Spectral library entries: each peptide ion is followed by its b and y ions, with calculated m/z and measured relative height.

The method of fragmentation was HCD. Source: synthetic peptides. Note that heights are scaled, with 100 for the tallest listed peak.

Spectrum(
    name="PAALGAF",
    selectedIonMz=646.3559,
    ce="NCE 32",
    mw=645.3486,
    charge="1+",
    msms=[(166.086,13,"y1"),(169.097,21,"b2"),(237.123,7,"y2"),(240.134,100,"b3"),(353.218,20,"b4"),(407.229,6,"y4"),(410.240,19,"b5"),(478.266,4,"y5"),(481.277,18,"b6")]
)

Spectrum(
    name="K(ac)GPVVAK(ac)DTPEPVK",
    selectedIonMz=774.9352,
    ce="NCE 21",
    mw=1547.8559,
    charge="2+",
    msms=[(147.113,8,"y1"),(228.134,16,"b2"),(325.187,2,"b3"),(343.234,22,"y3"),(424.255,44,"b4"),(523.324,60,"b5"),(569.329,21,"y5"),(594.361,17,"b6"),(652.348,3,"b12++"),(661.372,100,"y12++"),(670.377,23,"y6"),(689.882,12,"y13++"),(764.466,15,"b7"),(785.404,22,"y7"),(879.493,17,"b8"),(955.509,27,"y8"),(980.541,12,"b9"),(1026.547,96,"y9"),(1125.615,63,"y10"),(1206.636,18,"b11"),(1224.683,3,"y11"),(1321.736,28,"y12"),(1378.758,7,"y13"),(1402.758,12,"b13")]
)

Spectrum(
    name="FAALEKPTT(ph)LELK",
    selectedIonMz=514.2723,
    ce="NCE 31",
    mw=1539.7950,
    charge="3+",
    msms=[(147.113,53,"y1"),(219.113,100,"b2"),(260.197,57,"y2"),(290.150,26,"b3"),(342.172,4,"y5++"),(389.239,11,"y3"),(502.324,18,"y4"),(505.270,23,"y8++"),(569.791,6,"y9++"),(661.852,33,"y11++"),(697.371,16,"y12++"),(881.438,56,"y7"),(1009.533,7,"y8")]
)

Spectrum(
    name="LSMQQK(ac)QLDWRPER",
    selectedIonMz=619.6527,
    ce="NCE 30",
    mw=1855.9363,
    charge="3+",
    msms=[(175.119,12,"y1"),(201.123,26,"b2"),(332.164,2,"b3"),(372.201,87,"y5++"),(401.214,13,"y3"),(429.714,10,"y6++"),(460.222,4,"b4"),(486.257,13,"y7++"),(550.286,33,"y8++"),(588.281,3,"b5"),(635.339,68,"y9++"),(699.368,100,"y10++"),(743.395,42,"y5"),(758.387,2,"b6"),(763.397,81,"y11++"),(828.917,77,"y12++"),(858.422,2,"y6"),(872.433,86,"y13++")]
)

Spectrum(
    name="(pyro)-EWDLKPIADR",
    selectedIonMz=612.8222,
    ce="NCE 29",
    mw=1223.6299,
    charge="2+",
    msms=[(175.119,17,"y1"),(286.164,3,"y5++"),(290.146,2,"y2"),(298.119,5,"b2"),(350.211,10,"y6++"),(361.183,6,"y3"),(406.753,10,"y7++"),(413.146,24,"b3"),(464.267,5,"y8++"),(474.267,3,"y4"),(526.230,5,"b4"),(571.320,100,"y5"),(699.415,11,"y6"),(812.499,1,"y7"),(1050.526,2,"b9")]
)

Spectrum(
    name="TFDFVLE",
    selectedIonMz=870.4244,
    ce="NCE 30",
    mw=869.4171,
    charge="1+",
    msms=[(249.123,23,"b2"),(261.145,11,"y2"),(364.150,100,"b3"),(511.219,30,"b4"),(610.287,12,"b5"),(723.371,2,"b6")]
)

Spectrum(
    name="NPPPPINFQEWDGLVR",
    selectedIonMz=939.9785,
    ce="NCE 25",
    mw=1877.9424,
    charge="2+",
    msms=[(175.119,1,"y1"),(212.103,6,"b2"),(309.156,7,"b3"),(444.293,4,"y4"),(737.378,3,"y12++"),(785.904,12,"y13++"),(834.431,100,"y14++"),(874.442,1,"y7"),(882.957,27,"y15++"),(1149.569,1,"y9"),(1263.612,2,"y10"),(1473.749,3,"y12"),(1570.801,7,"y13"),(1667.854,10,"y14")]
)